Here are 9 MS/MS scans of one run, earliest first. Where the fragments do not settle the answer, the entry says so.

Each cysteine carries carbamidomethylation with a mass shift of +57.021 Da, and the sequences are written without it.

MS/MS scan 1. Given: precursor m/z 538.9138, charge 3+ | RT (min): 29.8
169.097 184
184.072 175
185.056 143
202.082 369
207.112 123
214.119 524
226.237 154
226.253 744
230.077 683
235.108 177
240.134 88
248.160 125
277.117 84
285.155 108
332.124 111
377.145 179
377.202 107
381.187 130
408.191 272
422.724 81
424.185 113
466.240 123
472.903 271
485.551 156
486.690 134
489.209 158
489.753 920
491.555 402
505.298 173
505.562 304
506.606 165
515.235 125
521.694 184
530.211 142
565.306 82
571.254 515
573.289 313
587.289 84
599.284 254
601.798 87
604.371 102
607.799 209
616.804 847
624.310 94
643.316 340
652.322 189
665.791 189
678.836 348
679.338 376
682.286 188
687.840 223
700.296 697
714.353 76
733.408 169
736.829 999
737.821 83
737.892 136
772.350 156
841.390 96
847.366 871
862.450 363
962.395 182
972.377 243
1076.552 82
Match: AAAASS[+79.9663]DVEEVKTEK, probability 0.95
Modified residues: phosphorylation on S6
Peak labels:
  377.202 y3
  505.298 y4
  604.371 y5
  733.408 y6
  862.450 y7
  1076.552 y9
  665.791 y11 2+
  736.829 y13 2+
  491.555 y13 3+
  772.350 y14 2+
  515.235 y14 3+
  214.119 b3
  285.155 b4
  422.724 y7-H2O 2+
  573.289 y10-H3PO4 2+
  616.804 y11-H3PO4 2+
  652.322 y12-H3PO4 2+
  687.840 y13-H3PO4 2+

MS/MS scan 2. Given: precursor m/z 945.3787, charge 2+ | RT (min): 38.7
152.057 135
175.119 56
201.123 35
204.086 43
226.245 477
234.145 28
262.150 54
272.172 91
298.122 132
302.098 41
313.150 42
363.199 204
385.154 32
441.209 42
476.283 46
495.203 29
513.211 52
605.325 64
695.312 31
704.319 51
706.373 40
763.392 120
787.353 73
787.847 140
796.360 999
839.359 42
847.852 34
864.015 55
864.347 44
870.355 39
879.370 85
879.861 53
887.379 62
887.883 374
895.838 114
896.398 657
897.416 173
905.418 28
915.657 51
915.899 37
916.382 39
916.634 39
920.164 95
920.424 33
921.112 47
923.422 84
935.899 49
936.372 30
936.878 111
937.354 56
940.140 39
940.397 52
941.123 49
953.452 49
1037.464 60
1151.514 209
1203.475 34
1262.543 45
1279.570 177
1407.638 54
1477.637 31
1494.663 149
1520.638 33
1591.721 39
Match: S[+79.9663]MPSQQNNCGTEITSR, probability 0.99
Modified residues: phosphorylation on S1
Peak labels:
  175.119 y1
  262.150 y2
  363.199 y3
  476.283 y4
  605.325 y5
  706.373 y6
  763.392 y7
  923.422 y8
  1037.464 y9
  1151.514 y10
  1279.570 y11
  1407.638 y12
  704.319 y12 2+
  1494.663 y13
  1591.721 y14
  796.360 y14 2+
  905.418 y8-H2O
  1262.543 y11-NH3
  695.312 y12-H2O 2+
  1477.637 y13-NH3
  787.353 y14-H2O 2+
  787.847 y14-NH3 2+
  298.122 b3-H3PO4
  385.154 b4-H3PO4
  513.211 b5-H3PO4
  896.398 precursor-H3PO4 2+
  936.372 precursor-H2O 2+
  936.878 precursor-NH3 2+
  313.150 int PSQ
  441.209 int PSQQ

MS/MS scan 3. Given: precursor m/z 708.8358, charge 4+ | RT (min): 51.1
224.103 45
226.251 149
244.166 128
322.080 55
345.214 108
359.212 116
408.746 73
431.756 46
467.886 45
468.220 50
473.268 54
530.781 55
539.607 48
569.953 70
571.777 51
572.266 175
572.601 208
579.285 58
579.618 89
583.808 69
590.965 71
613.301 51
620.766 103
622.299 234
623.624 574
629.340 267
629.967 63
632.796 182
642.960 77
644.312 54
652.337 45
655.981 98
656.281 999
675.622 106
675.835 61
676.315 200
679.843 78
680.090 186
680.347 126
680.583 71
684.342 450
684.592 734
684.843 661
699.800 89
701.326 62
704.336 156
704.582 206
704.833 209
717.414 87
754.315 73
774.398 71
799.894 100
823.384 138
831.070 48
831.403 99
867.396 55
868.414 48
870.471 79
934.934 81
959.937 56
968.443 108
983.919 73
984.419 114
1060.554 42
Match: VLRPNHVEDHSWQHETLTNQS[+79.9663]PK, probability 0.85; alternatively VLRPNHVEDHSWQHETLT[+79.9663]NQSPK, probability 0.05
The fragments leave the site open.
Modified residues: phosphorylation on S21
Peak labels (first sequence):
  244.166 y2
  754.315 y6
  867.396 y7
  968.443 y8
  717.414 b6
  359.212 b6 2+
  408.746 b7 2+
  473.268 b8 2+
  1060.554 b9
  530.781 b9 2+
  799.894 b13 2+
  579.285 b14 3+
  622.299 b15 3+
  655.981 b16 3+
  870.471 y8-H3PO4
  959.937 y16-H3PO4 2+
  684.342 precursor-H3PO4 4+
  704.336 precursor-H2O 4+
  704.582 precursor-NH3 4+
  579.618 b14 3+ isotope
  684.592 precursor-H3PO4 4+ isotope
  684.843 precursor-H3PO4 4+ 2nd isotope
  704.833 precursor-NH3 4+ isotope

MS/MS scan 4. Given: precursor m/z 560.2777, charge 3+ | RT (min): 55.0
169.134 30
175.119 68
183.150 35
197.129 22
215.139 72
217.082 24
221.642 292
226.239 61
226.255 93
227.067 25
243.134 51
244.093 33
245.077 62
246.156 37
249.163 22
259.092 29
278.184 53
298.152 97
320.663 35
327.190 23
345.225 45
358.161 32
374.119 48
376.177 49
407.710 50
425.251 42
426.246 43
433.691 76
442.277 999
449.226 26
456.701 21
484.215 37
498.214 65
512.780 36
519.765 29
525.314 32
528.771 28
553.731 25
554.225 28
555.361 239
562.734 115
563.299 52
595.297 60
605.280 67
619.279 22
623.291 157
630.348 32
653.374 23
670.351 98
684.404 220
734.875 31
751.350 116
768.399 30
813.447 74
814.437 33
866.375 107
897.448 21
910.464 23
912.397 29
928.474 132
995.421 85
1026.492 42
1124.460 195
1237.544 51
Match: LRS[+79.9663]SVQDEELPVAR, probability 0.75; alternatively LRSS[+79.9663]VQDEELPVAR, probability 0.25
The fragments leave the site open.
Protein's organism: Arabidopsis thaliana
Peak labels (first sequence):
  175.119 y1
  246.156 y2
  345.225 y3
  442.277 y4
  221.642 y4 2+
  555.361 y5
  278.184 y5 2+
  684.404 y6
  813.447 y7
  928.474 y8
  528.771 y9 2+
  623.291 b5
  751.350 b6
  376.177 b6 2+
  866.375 b7
  433.691 b7 2+
  995.421 b8
  498.214 b8 2+
  1124.460 b9
  562.734 b9 2+
  1237.544 b10
  619.279 b10 2+
  425.251 y4-NH3
  910.464 y8-H2O
  519.765 y9-H2O 2+
  426.246 b4-H3PO4
  525.314 b5-H3PO4
  605.280 b5-H2O
  653.374 b6-H3PO4
  327.190 b6-H3PO4 2+
  768.399 b7-H3PO4
  897.448 b8-H3PO4
  449.226 b8-H3PO4 2+
  1026.492 b9-H3PO4
  553.731 b9-H2O 2+
  554.225 b9-NH3 2+
  595.297 a5
  169.134 int PV-CO
  197.129 int PV
  215.139 int EL-CO
  217.082 int DE-CO
  227.067 int DE-H2O
  243.134 int EL
  244.093 int QD
  245.077 int DE
  259.092 int EE
  374.119 int DEE

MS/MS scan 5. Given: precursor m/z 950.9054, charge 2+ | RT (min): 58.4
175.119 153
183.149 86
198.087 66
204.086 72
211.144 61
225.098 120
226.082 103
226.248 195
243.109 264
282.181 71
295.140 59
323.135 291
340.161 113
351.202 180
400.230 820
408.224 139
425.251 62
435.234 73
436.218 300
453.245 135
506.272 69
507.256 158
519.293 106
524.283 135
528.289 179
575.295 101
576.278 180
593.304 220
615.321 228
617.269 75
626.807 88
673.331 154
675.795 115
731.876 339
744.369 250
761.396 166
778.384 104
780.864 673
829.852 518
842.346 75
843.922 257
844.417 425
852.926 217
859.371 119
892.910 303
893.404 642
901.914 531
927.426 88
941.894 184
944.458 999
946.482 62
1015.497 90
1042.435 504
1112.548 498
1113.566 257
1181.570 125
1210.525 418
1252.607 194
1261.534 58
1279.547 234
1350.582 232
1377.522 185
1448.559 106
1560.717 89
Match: QNPLAS[+79.9663]PAPS[+79.9663]YSQPQR, probability 0.99
Modified residues: phosphorylation on S6 and phosphorylation on S10
Peak labels:
  175.119 y1
  400.230 y3
  528.289 y4
  615.321 y5
  778.384 y6
  1042.435 y8
  1210.525 y10
  1377.522 y11
  1448.559 y12
  829.852 y14 2+
  243.109 b2
  340.161 b3
  453.245 b4
  524.283 b5
  859.371 b8
  944.458 y8-H3PO4
  1015.497 y9-H3PO4
  1112.548 y10-H3PO4
  1279.547 y11-H3PO4
  1350.582 y12-H3PO4
  675.795 y12-H3PO4 2+
  1560.717 y14-H3PO4
  780.864 y14-H3PO4 2+
  225.098 b2-H2O
  226.082 b2-NH3
  323.135 b3-NH3
  435.234 b4-H2O
  436.218 b4-NH3
  506.272 b5-H2O
  507.256 b5-NH3
  593.304 b6-H3PO4
  761.396 b8-H3PO4
  842.346 b8-NH3
  425.251 a4
  901.914 precursor-H3PO4 2+
  941.894 precursor-H2O 2+
  183.149 int PL-CO
  211.144 int PL
  282.181 int PLA
  617.269 int PLAS[+79.9663]PA

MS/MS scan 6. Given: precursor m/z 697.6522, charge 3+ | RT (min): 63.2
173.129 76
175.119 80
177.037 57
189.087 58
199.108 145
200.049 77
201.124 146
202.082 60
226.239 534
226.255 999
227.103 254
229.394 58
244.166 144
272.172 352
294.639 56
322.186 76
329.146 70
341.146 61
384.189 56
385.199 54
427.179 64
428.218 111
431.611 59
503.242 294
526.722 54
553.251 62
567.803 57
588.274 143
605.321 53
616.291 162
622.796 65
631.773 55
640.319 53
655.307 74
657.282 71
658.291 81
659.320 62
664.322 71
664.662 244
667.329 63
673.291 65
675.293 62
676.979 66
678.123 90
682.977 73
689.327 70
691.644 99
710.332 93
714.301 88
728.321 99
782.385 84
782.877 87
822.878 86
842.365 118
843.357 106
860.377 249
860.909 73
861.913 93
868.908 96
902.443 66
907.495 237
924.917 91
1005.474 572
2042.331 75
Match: QTTAEGSANPEPDQILS[+79.9663]PR, probability 0.90
Modified residues: phosphorylation on S17
Peak labels:
  175.119 y1
  272.172 y2
  1005.474 y8
  503.242 y8 2+
  616.291 y10 2+
  675.293 b7
  860.377 b9
  907.495 y8-H3PO4
  384.189 b4-H2O
  657.282 b7-H2O
  728.321 b8-H2O
  842.365 b9-H2O
  843.357 b9-NH3
  691.644 precursor-H2O 3+
  341.146 int NPE

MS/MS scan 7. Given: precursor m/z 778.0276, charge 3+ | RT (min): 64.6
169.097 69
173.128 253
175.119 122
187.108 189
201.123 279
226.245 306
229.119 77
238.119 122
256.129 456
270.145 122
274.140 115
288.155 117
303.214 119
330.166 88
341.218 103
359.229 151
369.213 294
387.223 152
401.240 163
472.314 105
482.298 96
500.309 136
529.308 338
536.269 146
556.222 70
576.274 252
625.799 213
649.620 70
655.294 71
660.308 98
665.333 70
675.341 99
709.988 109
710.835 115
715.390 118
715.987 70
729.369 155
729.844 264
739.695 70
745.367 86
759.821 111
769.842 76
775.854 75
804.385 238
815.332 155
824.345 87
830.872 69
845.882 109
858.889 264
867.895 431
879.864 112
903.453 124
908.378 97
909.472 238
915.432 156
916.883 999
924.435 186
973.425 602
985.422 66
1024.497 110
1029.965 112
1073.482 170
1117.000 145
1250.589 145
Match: VSSILGQETS[+79.9663]PEDGHWPEKR, probability 0.98
Modified residues: phosphorylation on S10
Peak labels:
  175.119 y1
  303.214 y2
  529.308 y4
  715.390 y5
  909.472 y7
  1024.497 y8
  1250.589 y10
  625.799 y10 2+
  759.821 y12 2+
  824.345 y13 2+
  916.883 y15 2+
  973.425 y16 2+
  1029.965 y17 2+
  1073.482 y18 2+
  715.987 y18 3+
  1117.000 y19 2+
  187.108 b2
  274.140 b3
  387.223 b4
  500.309 b5
  660.308 y11-H3PO4 2+
  710.835 y12-H3PO4 2+
  815.332 y13-H2O 2+
  879.864 y14-NH3 2+
  867.895 y15-H3PO4 2+
  908.378 y15-NH3 2+
  924.435 y16-H3PO4 2+
  169.097 b2-H2O
  256.129 b3-H2O
  369.213 b4-H2O
  482.298 b5-H2O
  359.229 a4
  472.314 a5
  745.367 precursor-H3PO4 3+
  173.128 int SI-CO
  201.123 int SI
  270.145 int SSI-H2O
  288.155 int SSI
  401.240 int SSIL

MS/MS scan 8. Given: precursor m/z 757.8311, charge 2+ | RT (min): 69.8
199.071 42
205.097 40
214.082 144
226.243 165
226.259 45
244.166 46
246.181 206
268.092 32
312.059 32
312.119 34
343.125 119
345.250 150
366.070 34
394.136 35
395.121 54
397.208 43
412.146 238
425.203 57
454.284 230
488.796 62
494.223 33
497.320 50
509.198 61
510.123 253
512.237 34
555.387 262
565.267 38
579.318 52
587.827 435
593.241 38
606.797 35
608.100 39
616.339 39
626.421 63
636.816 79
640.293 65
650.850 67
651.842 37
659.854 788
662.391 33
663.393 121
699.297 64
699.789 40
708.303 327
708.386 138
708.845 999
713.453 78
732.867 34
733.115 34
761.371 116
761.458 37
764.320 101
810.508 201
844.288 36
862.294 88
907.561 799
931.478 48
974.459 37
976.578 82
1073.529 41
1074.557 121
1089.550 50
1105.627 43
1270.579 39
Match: SGS[+79.9663]ES[+79.9663]PPSAPIVVK, probability 0.75; alternatively S[+79.9663]GSES[+79.9663]PPSAPIVVK, probability 0.20
The fragments leave the site open.
Peak labels (first sequence):
  246.181 y2
  345.250 y3
  555.387 y5
  626.421 y6
  713.453 y7
  810.508 y8
  907.561 y9
  454.284 y9 2+
  1074.557 y10
  312.059 b3
  608.100 b5
  976.578 y10-H3PO4
  488.796 y10-H3PO4 2+
  1105.627 y11-H3PO4
  636.816 y12-H3PO4 2+
  214.082 b3-H3PO4
  343.125 b4-H3PO4
  510.123 b5-H3PO4
  862.294 b9-H3PO4
  1270.579 b13-H3PO4
  708.845 precursor-H3PO4 2+

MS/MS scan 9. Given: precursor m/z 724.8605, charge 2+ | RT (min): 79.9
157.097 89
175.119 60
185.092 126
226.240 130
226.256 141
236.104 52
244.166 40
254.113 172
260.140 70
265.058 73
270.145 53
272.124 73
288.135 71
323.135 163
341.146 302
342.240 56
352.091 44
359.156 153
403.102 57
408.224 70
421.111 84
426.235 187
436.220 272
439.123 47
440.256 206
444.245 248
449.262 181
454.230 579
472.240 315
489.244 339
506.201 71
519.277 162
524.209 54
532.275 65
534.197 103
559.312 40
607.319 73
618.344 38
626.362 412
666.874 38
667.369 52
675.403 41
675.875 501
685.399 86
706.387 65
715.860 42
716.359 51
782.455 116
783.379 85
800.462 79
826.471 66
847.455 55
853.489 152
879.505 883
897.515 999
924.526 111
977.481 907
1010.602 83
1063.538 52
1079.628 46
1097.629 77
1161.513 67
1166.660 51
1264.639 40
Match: SPSSLPPSLS[+79.9663]LQR, probability 0.60; alternatively SPSSLPPS[+79.9663]LSLQR, probability 0.35
The fragments leave the site open.
Peak labels (first sequence):
  175.119 y1
  783.379 y6
  977.481 y8
  489.244 y8 2+
  1264.639 y11
  185.092 b2
  272.124 b3
  359.156 b4
  472.240 b5
  685.399 y6-H3PO4
  782.455 y7-H3PO4
  879.505 y8-H3PO4
  440.256 y8-H3PO4 2+
  1079.628 y10-H3PO4
  1166.660 y11-H3PO4
  254.113 b3-H2O
  341.146 b4-H2O
  454.230 b5-H2O
  157.097 a2
  444.245 a5
  675.875 precursor-H3PO4 2+
  715.860 precursor-H2O 2+
  716.359 precursor-H2O 2+ isotope

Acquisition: This one is from Arabidopsis thaliana. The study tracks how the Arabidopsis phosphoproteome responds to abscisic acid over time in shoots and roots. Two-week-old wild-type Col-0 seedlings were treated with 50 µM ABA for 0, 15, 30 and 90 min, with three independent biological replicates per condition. Sample details: strain: Col-0; genotype: wild type; material: root; treatment: abscisic acid (ABA); dose: 50 µM; time: 0 min; extract: phosphopeptide enrichment (HAMMOC). Peptides were generated by digestion with trypsin. Fragmentation was carried out by HCD, with Q Exactive as the instrument.